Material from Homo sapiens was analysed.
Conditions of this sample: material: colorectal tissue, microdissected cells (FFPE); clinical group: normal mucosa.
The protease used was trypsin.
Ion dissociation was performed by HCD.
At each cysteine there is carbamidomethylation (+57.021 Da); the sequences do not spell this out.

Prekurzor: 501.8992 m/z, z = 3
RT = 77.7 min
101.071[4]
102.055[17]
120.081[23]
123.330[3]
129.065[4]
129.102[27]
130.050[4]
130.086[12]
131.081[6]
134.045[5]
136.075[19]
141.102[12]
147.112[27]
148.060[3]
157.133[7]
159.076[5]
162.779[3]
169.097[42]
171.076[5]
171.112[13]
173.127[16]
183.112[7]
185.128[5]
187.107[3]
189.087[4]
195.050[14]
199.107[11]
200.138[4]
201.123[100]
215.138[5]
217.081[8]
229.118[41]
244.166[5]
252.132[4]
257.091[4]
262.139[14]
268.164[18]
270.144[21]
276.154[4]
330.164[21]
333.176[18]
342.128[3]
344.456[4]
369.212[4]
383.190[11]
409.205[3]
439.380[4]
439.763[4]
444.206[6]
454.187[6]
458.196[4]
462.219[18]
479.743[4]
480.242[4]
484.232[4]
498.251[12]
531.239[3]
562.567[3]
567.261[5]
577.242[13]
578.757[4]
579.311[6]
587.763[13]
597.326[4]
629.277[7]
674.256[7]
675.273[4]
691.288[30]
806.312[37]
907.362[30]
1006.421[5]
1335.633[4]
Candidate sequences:
#1 DLTPAVTDNDEADK (prob. 99%)
Mods: none; Formula: C61H98N16O28; Calculated monoisotopic mass: 1502.6736 Da; Mass error: +1.4 ppm; From protein: Selenocysteine-specific elongation factor (EEFSEC, P57772); Protein positions: 383-396; Taxon: Homo sapiens; Order not fixed by the main ion series: D1-L2, P4-A5
Explained peaks:
  102.06 Imm-E
  129.10 y1-H2O
  130.09 y1-NH3
  141.10 internal PA-CO
  147.11 y1
  169.10 internal PA
  171.11 internal AV
  189.09 internal TD-CO
  199.11 internal TP
  201.12 a2
  215.14 internal LT
  217.08 internal TD
  229.12 b2
  252.13 internal TPA-H2O
  262.14 y2
  268.16 internal PAV
  270.14 internal TPA
  330.16 b3
  333.18 y3
  369.21 internal TPAV
  409.21 b4-H2O
  444.21 y4-H2O
  454.19 y8^2
  462.22 y4
  480.24 b5-H2O
  498.25 b5
  577.24 y5
  578.76 y11-H2O^2
  579.31 b6-H2O
  587.76 y11^2
  597.33 b6
  629.28 y12-H2O^2
  674.26 y6-NH3
  691.29 y6
  806.31 y7
  907.36 y8
  1006.42 y9